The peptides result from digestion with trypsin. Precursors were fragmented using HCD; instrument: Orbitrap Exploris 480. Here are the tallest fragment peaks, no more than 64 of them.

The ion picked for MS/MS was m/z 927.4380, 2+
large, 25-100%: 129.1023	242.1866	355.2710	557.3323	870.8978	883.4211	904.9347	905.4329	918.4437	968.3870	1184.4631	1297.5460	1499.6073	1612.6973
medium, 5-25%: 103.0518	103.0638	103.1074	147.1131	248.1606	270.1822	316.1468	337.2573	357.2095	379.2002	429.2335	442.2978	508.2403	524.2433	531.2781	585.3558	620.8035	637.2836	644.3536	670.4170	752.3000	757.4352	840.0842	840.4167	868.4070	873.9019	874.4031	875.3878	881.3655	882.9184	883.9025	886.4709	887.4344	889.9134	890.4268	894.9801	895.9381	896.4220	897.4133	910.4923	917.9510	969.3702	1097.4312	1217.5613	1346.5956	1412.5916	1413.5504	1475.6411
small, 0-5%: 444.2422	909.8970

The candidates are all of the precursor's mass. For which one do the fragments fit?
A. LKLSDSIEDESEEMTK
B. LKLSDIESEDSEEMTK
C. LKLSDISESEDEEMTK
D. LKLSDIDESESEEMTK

C, sequence LKLSDISESEDEEMTK. Ion matches (b and y): 19 for A, 18 for B, 22 for C and 16 for D.

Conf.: confident
Explained peaks:
129.1023 → y1-H2O
1184.4631 → y10
1499.6073 → y13
1612.6973 → y14
918.4437 → p-H2O²⁺
242.1866 → b2
1297.5460 → y11
870.8978 → y15²⁺
557.3323 → b5
355.2710 → b3
968.3870 → y8
1097.4312 → y9
1412.5916 → y12
637.2836 → y5
670.4170 → b6
248.1606 → y2
379.2002 → y3
508.2403 → y4
147.1131 → y1
337.2573 → b3-H2O
752.3000 → y6
881.3655 → y7
886.4709 → b8
442.2978 → b4
429.2335 → internal LSDI
757.4352 → b7
444.2422 → internal KLSD